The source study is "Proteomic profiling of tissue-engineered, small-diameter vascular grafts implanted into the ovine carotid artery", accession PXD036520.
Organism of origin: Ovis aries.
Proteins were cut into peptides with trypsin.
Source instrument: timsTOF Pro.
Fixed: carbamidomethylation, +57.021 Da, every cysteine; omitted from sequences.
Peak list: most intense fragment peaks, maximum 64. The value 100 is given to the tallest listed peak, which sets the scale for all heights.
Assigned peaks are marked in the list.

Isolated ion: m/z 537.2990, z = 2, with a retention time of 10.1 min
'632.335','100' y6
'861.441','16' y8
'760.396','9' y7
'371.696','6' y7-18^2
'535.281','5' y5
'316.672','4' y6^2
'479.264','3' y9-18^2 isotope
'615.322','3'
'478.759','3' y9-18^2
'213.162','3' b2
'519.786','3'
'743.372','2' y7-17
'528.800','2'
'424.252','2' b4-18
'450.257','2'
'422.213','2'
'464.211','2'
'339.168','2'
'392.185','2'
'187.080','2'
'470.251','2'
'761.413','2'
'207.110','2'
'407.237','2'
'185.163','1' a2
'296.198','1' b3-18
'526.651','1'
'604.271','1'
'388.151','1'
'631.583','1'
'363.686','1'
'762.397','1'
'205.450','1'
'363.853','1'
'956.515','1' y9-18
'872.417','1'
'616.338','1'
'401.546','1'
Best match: VLTQPSSVSR [strong, 85%]
Mods: none
Molecular formula: C45H80N14O16
Monoisotopic mass: 1072.5877 Da
Mass error: -3.9 ppm
Measured neutral mass: 1072.583 Da